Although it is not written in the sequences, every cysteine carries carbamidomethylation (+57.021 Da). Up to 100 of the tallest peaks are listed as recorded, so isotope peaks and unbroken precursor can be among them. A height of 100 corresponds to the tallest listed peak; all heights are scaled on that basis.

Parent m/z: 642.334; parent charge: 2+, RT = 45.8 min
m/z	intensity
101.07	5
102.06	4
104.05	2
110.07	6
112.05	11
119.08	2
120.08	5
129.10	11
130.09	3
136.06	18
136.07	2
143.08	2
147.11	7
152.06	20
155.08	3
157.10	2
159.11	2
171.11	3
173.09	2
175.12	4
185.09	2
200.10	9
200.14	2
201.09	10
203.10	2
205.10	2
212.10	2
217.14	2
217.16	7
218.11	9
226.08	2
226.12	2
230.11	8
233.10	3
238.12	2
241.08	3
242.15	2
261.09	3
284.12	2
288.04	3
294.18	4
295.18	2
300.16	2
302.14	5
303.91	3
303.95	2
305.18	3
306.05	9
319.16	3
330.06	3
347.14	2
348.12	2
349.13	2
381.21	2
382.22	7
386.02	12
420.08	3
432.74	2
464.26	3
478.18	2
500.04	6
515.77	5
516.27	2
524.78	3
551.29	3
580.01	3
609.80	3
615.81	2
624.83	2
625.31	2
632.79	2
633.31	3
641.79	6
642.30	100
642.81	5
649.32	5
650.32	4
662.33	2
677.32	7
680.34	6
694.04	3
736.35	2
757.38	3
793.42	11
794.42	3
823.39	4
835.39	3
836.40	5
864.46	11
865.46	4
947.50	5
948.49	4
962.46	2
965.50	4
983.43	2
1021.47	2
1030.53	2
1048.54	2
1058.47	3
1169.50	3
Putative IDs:
#1 AALAHSEIATTQA, 99%
PTMs: none
Calculated mass: 1282.6517 Da
Intensity explained: 22%
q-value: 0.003
Protein: Plectin (Plec, Q9QXS1)
Protein positions: 2752-2764
Cleavage: one end was not made by the enzyme
Stretches of unproven order: L3-H5, Q12-A13
What each peak is:
- 218.11: y2
- 319.16: y3
- 143.08: b2
- 464.26: b5
- 551.29: b6
- 680.34: b7
- 793.42: b8
- 864.46: b9
- 432.74: b9²⁺
- 965.50: b10
- 200.10: y2-H2O
- 201.09: y2-NH3
- 302.14: y3-NH3
- 662.33: b7-H2O
- 947.50: b10-H2O
- 1048.54: b11-H2O
- 524.78: b11-H2O²⁺
- 101.07: imm Q
- 102.06: imm E
- 110.07: imm H
- 865.46: b9 13C
- 948.49: b10-H2O 13C

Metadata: The analysed material came from Mus musculus. Experimental condition: genotype: wild type; health: healthy. Protease used: trypsin. The fragmentation method was HCD, and the measurements were made on Q Exactive HF-X.